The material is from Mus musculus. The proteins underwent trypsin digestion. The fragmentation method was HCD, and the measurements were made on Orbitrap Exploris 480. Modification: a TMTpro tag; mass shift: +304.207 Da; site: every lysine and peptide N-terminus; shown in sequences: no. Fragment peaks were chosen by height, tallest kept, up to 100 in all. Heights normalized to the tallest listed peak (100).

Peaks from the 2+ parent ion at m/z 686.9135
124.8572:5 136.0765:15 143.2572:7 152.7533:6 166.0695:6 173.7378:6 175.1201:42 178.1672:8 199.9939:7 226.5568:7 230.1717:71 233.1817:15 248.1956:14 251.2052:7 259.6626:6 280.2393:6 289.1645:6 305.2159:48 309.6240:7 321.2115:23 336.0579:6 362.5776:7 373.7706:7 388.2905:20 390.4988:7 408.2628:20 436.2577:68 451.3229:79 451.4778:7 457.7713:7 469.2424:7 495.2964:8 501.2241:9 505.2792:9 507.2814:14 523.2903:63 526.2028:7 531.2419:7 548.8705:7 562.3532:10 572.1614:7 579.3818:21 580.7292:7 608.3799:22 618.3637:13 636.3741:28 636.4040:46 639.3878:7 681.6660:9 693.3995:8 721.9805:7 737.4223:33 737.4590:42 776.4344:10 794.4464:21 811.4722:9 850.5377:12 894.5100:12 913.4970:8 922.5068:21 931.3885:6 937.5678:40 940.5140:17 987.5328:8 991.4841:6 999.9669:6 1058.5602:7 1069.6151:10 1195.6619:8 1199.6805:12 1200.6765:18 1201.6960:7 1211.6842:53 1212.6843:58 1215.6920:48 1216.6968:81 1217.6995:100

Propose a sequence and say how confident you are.
MSLTGQK, very high, 99%

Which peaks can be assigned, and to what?
305.22 (whole tag); 408.26 (a1); 436.26 (b1); 451.32 (y1); 495.30 (a2); 505.28 (b2-H2O); 523.29 (b2); 562.35 (y2-NH3); 579.38 (y2); 608.38 (a3); 618.36 (b3-H2O); 636.37 (b3); 636.40 (y3); 737.42 (b4); 737.46 (y4); 776.43 (b5-H2O); 794.45 (b5); 850.54 (y5); 894.51 (a6); 922.51 (b6); 937.57 (y6)

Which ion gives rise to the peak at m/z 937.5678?
At m/z 937.5678 the ion is y6, which denotes the last 6 residues (SLTGQK), charge 1+.

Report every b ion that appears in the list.
b1, b2, b3, b4, b5 and b6.

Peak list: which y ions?
y1, y2, y3, y4, y5 and y6.

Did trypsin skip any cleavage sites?
No.